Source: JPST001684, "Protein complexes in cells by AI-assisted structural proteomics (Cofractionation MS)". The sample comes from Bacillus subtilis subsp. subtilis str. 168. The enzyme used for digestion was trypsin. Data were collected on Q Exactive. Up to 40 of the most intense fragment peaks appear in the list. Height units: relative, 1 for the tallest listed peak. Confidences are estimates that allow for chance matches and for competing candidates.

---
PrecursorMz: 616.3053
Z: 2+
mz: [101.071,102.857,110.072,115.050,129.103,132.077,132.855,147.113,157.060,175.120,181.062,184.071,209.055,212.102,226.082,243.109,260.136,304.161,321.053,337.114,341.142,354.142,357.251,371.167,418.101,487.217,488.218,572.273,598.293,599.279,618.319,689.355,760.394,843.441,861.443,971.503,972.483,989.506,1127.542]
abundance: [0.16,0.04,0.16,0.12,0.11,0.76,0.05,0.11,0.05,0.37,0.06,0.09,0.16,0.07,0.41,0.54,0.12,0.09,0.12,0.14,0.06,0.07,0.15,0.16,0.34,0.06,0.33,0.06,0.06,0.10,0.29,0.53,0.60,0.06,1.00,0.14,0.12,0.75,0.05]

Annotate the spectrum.
175.120 -> y1 +R | 304.161 -> y2 +E | 618.319 -> y5 +SNL | 689.355 -> y6 +A | 760.394 -> y7 +A | 861.443 -> y8 +T | 989.506 -> y9 +Q | 243.109 -> b2 +NQ | 371.167 -> b3 +Q | 843.441 -> y8-H2O | 971.503 -> y9-H2O | 972.483 -> y9-NH3 | 226.082 -> b2-NH3 | 354.142 -> b3-NH3 | 101.071 -> imm(Q)

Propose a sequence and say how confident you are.
NQQTAASNLER
Match confidence: 0.99

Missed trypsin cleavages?
Zero missed sites.